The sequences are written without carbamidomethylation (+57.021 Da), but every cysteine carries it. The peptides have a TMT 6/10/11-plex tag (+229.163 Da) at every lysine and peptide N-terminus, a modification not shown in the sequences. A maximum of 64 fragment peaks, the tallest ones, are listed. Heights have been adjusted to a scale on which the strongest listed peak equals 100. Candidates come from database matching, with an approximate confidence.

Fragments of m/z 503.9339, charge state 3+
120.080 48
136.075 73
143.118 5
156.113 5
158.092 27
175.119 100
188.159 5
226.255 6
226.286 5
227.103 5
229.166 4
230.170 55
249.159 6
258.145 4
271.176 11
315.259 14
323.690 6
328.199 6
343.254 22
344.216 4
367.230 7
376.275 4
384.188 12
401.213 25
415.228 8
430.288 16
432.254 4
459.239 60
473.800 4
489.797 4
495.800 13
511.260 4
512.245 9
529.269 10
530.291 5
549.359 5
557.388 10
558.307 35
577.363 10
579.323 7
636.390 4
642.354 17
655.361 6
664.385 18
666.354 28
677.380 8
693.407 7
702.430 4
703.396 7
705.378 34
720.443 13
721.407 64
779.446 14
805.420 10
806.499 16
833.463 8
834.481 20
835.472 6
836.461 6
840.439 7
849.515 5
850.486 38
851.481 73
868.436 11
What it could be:
#1 NDVFYLQPER (confidence 99%)
Modifications: only the fixed ones; Calculated mass: 1508.7826 Da; Bonds covered: 8 of 9; Observed mass: 1508.780 Da; Order not shown by the fragments: P8-E9
Labelled peaks:
120.080 48 Imm-F
136.075 73 Imm-Y
143.118 5 none
156.113 5 none
158.092 27 y1-NH3
175.119 100 y1
188.159 5 none
226.255 6 none
226.286 5 none
227.103 5 int(PE)
229.166 4 none
230.170 55 cleaved tag
249.159 6 none
258.145 4 none
271.176 11 none
315.259 14 none
323.690 6 none
328.199 6 none
343.254 22 none
344.216 4 b1
367.230 7 none
376.275 4 none
384.188 12 y3-NH3
401.213 25 y3
415.228 8 none
430.288 16 none
432.254 4 none
459.239 60 b2
473.800 4 none
489.797 4 none
495.800 13 none
511.260 4 y4-H2O
512.245 9 y4-NH3
529.269 10 y4
530.291 5 none
549.359 5 none
557.388 10 none
558.307 35 b3
577.363 10 none
579.323 7 none
636.390 4 none
642.354 17 y5
655.361 6 none
664.385 18 none
666.354 28 none
677.380 8 a4
693.407 7 none
702.430 4 none
703.396 7 none
705.378 34 b4
720.443 13 none
721.407 64 none
779.446 14 none
805.420 10 y6
806.499 16 none
833.463 8 none
834.481 20 none
835.472 6 none
836.461 6 none
840.439 7 a5
849.515 5 none
850.486 38 none
851.481 73 none
868.436 11 b5

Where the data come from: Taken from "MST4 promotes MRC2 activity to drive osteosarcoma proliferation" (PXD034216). The sample was prepared from Homo sapiens. Sample conditions: strain: SaOS-2; material: osteosarcoma cells; tmt mix: MST4 overexpression and empty vector control, three replicates each. The peptides come from proteins digested with trypsin. Which instrument and fragmentation? Orbitrap Fusion and HCD.